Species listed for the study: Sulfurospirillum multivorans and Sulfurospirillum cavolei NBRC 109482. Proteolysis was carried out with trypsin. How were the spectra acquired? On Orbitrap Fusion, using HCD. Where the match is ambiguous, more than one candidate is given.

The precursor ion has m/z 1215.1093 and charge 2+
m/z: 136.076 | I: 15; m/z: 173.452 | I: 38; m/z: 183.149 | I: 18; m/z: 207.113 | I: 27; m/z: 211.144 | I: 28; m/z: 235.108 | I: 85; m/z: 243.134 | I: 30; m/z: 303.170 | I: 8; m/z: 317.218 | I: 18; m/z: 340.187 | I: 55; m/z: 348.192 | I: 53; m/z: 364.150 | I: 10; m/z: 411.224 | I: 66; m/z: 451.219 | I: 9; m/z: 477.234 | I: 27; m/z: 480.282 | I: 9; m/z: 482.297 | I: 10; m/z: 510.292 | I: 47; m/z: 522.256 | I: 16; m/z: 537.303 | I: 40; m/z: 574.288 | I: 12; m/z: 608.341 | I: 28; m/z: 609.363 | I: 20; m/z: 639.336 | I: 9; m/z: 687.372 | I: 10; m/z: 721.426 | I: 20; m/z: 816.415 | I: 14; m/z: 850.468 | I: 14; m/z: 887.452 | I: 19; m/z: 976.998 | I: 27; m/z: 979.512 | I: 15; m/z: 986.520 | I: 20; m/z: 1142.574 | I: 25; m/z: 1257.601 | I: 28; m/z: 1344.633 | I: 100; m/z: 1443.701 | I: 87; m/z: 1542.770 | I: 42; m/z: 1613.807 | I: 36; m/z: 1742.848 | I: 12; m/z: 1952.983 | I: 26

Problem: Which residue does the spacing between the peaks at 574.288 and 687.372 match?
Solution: The gap equals 113.084 and corresponds to leucine or isoleucine (L/I), which has a residue mass of 113.084.

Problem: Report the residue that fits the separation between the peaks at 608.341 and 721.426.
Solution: The separation is 113.085, consistent with leucine or isoleucine (L/I) at residue mass 113.084.

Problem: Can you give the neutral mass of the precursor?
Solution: First m/z − 1.00728, then × 2: 2428.204 Da.

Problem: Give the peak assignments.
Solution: {"136.076": "Imm-Y", "183.149": "int. PL-CO", "207.113": "a2", "211.144": "int. PL", "235.108": "b2", "243.134": "int. IE", "317.218": "y3", "340.187": "int. IEP", "348.192": "b3", "411.224": "int. PLEA", "477.234": "b4", "480.282": "y4", "510.292": "int. PLEAV", "537.303": "y5", "574.288": "b5", "608.341": "y6", "609.363": "int. PLEAVV", "687.372": "b6", "721.426": "y7", "816.415": "b7", "850.468": "y8", "887.452": "b8", "976.998": "y18++", "979.512": "y9", "986.520": "b9", "1142.574": "y10", "1257.601": "y11", "1344.633": "y12", "1443.701": "y13", "1542.770": "y14", "1613.807": "y15", "1742.848": "y16", "1952.983": "y18"}

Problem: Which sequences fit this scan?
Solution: AYIEPLEAVVSDYEELAGYGIK
Confidence: 0.99

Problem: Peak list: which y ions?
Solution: y3, y4, y5, y6, y7, y8, y9, y10, y11, y12, y13, y14, y15, y16 and y18.

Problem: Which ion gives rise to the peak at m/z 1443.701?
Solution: m/z 1443.701 is due to y13, that is, the last 13 residues (VSDYEELAGYGIK), charge 1+.

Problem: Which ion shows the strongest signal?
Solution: Ion y12 is the peak at m/z 1344.633: the last 12 residues (SDYEELAGYGIK), charge 1+.

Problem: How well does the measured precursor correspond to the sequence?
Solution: Theoretical m/z = 1215.1098, thus error = -0.4 ppm.